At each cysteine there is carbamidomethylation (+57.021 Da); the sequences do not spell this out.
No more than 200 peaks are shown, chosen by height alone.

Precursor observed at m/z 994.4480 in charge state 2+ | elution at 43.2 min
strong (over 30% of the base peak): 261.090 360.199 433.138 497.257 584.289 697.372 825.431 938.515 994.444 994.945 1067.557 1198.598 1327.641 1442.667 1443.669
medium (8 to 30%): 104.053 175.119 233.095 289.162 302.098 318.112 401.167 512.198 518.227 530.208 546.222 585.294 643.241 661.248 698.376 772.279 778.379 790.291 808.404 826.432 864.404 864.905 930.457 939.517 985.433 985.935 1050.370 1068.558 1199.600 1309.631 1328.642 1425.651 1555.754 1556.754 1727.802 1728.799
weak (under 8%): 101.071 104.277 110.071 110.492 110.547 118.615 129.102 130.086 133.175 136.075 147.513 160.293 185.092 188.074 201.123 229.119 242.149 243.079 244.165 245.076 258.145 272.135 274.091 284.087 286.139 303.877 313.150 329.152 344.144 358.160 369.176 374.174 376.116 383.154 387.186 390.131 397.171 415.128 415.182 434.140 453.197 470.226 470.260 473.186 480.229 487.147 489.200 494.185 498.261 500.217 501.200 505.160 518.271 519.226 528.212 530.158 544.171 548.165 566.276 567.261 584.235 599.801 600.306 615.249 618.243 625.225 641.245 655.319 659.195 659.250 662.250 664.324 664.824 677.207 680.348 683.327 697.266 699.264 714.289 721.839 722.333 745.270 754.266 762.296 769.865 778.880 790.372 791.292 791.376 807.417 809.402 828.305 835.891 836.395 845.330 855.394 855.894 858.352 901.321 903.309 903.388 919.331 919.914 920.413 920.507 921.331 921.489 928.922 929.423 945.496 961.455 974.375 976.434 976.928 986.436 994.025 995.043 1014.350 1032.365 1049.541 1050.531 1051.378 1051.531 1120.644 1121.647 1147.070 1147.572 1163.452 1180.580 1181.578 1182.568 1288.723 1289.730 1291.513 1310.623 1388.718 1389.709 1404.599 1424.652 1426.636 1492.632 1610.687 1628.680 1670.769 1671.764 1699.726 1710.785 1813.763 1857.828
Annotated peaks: y(1) at 175.119, y(2) at 289.162, y(3) at 360.199, y(4) at 497.257, y(5) at 584.289, y(6) at 697.372, y(7) at 825.431, y(8) at 938.515, y(9) at 1067.557, y(10) at 1198.598, y(10)++ at 599.801, y(11) at 1327.641, y(11)++ at 664.324, y(12) at 1442.667, y(12)++ at 721.839, y(13) at 1555.754, y(13)++ at 778.379, y(14) at 1670.769, y(14)++ at 835.891, y(15) at 1727.802, y(15)++ at 864.404, y(16)++ at 928.922, b(2) at 261.090, b(3) at 318.112, b(4) at 433.138, b(5) at 546.222, b(6) at 661.248, b(7) at 790.291, b(8) at 921.331, b(9) at 1050.370, b(10) at 1163.452, b(11) at 1291.513, b(12) at 1404.599, b(14) at 1628.680, b(15) at 1699.726, b(16) at 1813.763, y(2)-NH3 at 272.135, y(4)-NH3 at 480.229, y(5)-H2O at 566.276, y(5)-NH3 at 567.261, y(6)-NH3 at 680.348, y(7)-H2O at 807.417, y(7)-NH3 at 808.404, y(8)-H2O at 920.507, y(8)-NH3 at 921.489, y(9)-H2O at 1049.541, y(9)-NH3 at 1050.531, y(10)-H2O at 1180.580, y(10)-NH3 at 1181.578, y(11)-H2O at 1309.631, y(11)-H2O++ at 655.319, y(12)-H2O at 1424.652, y(12)-NH3 at 1425.651, y(13)-NH3++ at 769.865, y(15)-NH3 at 1710.785, y(15)-H2O++ at 855.394, y(16)-H2O++ at 919.914, b(2)-H2O at 243.079, b(4)-H2O at 415.128, b(5)-H2O at 528.212, b(6)-H2O at 643.241, b(7)-H2O at 772.279, b(9)-H2O at 1032.365, b(14)-H2O at 1610.687, a(2) at 233.095, a(5) at 518.227, a(7) at 762.296, parent-H2O++ at 985.433, parent-NH3++ at 985.935, parent++ at 994.444, int. LS at 201.123, int. DL at 229.119, int. IQ at 242.149, int. N(deam)E at 245.076, int. EGD-H2O at 284.087, int. GDL at 286.139, int. EGD at 302.098, int. DLN(deam) at 344.144, int. LN(deam)E at 358.160, int. MEI at 374.174, int. N(deam)EM at 376.116, int. EME at 390.131, int. GDLN(deam) at 401.167, int. EGDL at 415.182, int. DLN(deam)E at 473.186, int. LN(deam)EM at 489.200, int. N(deam)EME at 505.160, immonium Q at 101.071, immonium M at 104.053, immonium H at 110.071, b(4) iso1 at 434.140, y(4) iso1 at 498.261, a(5) iso1 at 519.226, y(5) iso1 at 585.294, y(10)++ iso1 at 600.306, b(6) iso1 at 662.250, y(11)++ iso1 at 664.824, y(6) iso1 at 698.376, y(13)++ iso1 at 778.880, b(7) iso1 at 791.292, y(7)-NH3 iso1 at 809.402, y(7) iso1 at 826.432, y(14)++ iso1 at 836.395, y(15)-H2O++ iso1 at 855.894, y(15)++ iso1 at 864.905, y(16)-H2O++ iso1 at 920.413, y(16)++ iso1 at 929.423, y(8) iso1 at 939.517, parent-NH3++ iso1 at 986.436, parent++ iso1 at 994.945, b(9) iso1 at 1051.378, y(9)-NH3 iso1 at 1051.531, y(9) iso1 at 1068.558, y(10) iso1 at 1199.600, y(11)-H2O iso1 at 1310.623, y(11) iso1 at 1328.642, y(12) iso1 at 1443.669, y(13) iso1 at 1556.754, y(14) iso1 at 1671.764, y(15) iso1 at 1728.799
Sequence: MEGDLN(deam)EMEIQLSHANR
Probability: 99%
Formula: C80H130N24O31S2 | Calculated mass: 1986.8775 Da | Bonds covered: 16 of 16 | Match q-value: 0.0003 | Measured neutral mass: 1986.881 Da | Order not shown by the fragments: none

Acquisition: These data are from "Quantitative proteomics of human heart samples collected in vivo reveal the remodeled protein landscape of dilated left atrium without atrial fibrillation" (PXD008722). Derived from Homo sapiens. Proteins were proteolysed with trypsin. Recorded with HCD fragmentation (instrument: Q Exactive).